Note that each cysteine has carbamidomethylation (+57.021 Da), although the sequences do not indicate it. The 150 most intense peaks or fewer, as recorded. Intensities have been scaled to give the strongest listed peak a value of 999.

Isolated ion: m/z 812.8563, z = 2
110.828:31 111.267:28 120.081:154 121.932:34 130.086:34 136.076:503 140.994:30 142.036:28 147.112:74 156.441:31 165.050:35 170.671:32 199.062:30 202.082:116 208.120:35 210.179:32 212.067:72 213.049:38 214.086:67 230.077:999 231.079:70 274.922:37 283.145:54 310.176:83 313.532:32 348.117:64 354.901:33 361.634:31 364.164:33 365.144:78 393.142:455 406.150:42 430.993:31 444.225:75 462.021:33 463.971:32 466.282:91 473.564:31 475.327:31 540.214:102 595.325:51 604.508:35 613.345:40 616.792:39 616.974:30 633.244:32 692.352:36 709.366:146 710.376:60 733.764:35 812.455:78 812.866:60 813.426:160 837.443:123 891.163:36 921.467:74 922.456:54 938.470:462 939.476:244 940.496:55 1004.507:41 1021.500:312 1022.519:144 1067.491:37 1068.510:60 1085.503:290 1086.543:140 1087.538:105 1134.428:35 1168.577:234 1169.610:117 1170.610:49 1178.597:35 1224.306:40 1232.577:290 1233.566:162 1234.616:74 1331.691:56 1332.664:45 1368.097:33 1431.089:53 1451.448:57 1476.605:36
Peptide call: DNYFM(ox)TQNERYK [high, 99%]
Modified residues: oxidation on M5 | Monoisotopic mass: 1623.6988 Da | Matched intensity: 58% | Backbone bonds with an ion: 9 of 11 | Organism: Homo sapiens | Order not fixed by the main ion series: D1-N2, T6-Q7
Peak identities: b2 (230.08); imm Y (136.08); y7 (938.47); b3 (393.14); y8 (1085.50); y9 (1232.58); y7 13C (939.48); y9-CH4SO (1168.58); imm F (120.08); y5 (709.37); a2 (202.08); b4 (540.21); y3 (466.28); y2 (310.18); a3 (365.14); y1 (147.11); b2-H2O (212.07); b2 13C (231.08); y5 13C (710.38); y4 (595.33); y9²⁺ (616.79); b2-NH3 (213.05); y8-H2O (1067.49); y5-NH3 (692.35); y1-NH3 (130.09)

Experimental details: The sample material stems from Homo sapiens. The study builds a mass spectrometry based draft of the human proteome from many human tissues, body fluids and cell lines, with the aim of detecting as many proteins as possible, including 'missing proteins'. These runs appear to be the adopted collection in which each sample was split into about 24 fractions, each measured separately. The peptides come from proteins digested with trypsin. Which fragmentation method? HCD.